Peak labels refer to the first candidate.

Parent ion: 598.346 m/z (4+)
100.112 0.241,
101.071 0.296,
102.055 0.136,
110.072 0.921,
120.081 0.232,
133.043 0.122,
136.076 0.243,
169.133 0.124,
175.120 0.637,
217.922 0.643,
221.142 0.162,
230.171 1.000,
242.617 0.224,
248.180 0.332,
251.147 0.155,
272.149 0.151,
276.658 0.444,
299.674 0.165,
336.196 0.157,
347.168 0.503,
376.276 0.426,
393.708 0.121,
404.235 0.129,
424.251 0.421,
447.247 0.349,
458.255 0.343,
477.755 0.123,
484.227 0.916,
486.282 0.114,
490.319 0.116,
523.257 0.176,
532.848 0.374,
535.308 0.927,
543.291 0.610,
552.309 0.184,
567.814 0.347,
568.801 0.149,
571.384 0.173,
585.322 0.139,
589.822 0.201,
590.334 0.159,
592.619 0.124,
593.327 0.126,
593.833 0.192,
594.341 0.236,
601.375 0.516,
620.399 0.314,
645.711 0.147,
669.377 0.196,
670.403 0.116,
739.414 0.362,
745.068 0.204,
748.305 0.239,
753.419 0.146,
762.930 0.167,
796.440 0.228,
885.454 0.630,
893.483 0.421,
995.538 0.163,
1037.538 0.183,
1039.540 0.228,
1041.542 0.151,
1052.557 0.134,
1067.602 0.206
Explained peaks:
376.276: y1 +K[TMT6plex]
620.399: y3 +PF
532.848: y5++ +SK[TMT6plex]
601.375: y6++ +H
762.930: y9++ +EGH
458.255: b2 +[TMT6plex]-NN
753.419: b5 +PPT
995.538: b7 +LE
1052.557: b8 +G
593.833: parent-H2O++++
102.055: imm. E
110.072: imm. H
120.081: imm. F
230.171: intact tag
Candidates: {"[TMT6plex]-NNPPTLEGHHSK[TMT6plex]PFK[TMT6plex]": "99%"}
PTMs: a TMT 6/10/11-plex tag on the N-terminus, a TMT 6/10/11-plex tag on K12 and a TMT 6/10/11-plex tag on K15
Chemical formula: C100[13C]12H175N26[15N]3O28
Protein match: non-specific serine/threonine protein kinase (Stk25, A0A8I5ZQ80)
Precursor neutral mass: 2389.355 Da
Order taken from the database: N1-N2, P3-T5, S11-K12, P13-F14

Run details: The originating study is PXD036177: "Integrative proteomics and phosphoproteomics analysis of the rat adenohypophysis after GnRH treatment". The sample is from Rattus norvegicus. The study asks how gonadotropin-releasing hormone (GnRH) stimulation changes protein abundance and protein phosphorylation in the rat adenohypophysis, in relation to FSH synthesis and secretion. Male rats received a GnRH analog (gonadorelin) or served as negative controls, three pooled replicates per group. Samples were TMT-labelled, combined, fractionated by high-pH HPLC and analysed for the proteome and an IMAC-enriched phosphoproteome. Experimental condition: material: adenohypophysis; multiplexed conditions: negative control and GnRH (gonadorelin) treated. Proteolysis: trypsin. Peptides were fragmented with HCD and the spectra were recorded on Q Exactive HF.